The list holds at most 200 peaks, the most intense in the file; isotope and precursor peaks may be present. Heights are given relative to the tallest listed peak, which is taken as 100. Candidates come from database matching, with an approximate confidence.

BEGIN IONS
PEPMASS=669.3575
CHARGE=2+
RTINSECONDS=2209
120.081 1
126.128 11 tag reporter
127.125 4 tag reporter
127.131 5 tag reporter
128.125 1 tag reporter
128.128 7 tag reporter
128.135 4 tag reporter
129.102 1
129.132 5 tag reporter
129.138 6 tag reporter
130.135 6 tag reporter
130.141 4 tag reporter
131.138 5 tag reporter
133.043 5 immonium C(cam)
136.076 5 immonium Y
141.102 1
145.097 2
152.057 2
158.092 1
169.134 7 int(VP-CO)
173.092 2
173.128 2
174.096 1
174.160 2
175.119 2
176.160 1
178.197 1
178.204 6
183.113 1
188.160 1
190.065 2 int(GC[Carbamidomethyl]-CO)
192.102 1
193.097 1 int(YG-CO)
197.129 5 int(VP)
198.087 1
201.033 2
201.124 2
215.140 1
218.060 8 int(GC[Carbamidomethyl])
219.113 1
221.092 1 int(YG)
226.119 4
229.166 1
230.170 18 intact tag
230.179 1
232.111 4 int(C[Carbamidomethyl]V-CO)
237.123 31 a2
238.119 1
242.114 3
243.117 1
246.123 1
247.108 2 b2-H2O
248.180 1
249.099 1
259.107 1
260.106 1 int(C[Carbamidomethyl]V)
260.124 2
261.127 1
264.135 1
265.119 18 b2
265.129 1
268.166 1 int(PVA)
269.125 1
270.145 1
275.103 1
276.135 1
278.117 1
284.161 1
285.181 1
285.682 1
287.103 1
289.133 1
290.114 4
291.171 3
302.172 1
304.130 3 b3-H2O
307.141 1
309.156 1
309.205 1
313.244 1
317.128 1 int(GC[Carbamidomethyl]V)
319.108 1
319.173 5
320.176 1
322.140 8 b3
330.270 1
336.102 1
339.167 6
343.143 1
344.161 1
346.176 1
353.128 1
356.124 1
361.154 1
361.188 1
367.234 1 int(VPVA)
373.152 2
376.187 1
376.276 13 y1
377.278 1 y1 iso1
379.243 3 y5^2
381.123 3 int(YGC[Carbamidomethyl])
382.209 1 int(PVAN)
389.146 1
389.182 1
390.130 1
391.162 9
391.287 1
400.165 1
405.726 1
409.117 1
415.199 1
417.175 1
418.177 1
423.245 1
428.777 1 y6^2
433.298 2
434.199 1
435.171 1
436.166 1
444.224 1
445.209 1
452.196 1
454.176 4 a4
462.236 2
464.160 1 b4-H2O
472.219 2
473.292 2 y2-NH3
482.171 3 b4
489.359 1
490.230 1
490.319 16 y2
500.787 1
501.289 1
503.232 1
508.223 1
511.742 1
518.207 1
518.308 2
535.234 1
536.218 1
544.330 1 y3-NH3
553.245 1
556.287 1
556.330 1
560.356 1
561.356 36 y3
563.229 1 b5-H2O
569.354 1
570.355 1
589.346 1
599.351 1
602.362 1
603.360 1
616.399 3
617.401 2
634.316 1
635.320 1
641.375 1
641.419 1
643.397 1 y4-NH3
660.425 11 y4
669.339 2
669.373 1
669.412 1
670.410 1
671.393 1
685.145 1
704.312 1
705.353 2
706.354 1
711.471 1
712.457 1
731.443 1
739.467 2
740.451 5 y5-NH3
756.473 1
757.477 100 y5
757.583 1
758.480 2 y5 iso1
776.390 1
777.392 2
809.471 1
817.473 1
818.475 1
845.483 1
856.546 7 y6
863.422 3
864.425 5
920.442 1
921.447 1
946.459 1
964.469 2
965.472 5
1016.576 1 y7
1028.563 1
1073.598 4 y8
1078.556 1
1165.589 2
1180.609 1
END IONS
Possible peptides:
  TYGC[Carbamidomethyl]VPVANK[TMT6plex] | 99%
Chemical formula: C56[13C]4H97N14[15N]O17S | Theoretical neutral mass: 1336.7012 Da | Mass error: -0.6 ppm | Bonds covered: 8 of 9 | Source protein: Sperm-associated antigen 7 (Spag7, Q7TNE3) | Location: 188-197 | Organism: Mus musculus | Observed mass: 1336.700 Da

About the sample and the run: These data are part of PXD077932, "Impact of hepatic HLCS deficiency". The sample analysed here came from Mus musculus. Enzymatic digestion was performed using trypsin. Instrument used: Orbitrap Fusion Lumos. Fragmentation used: HCD.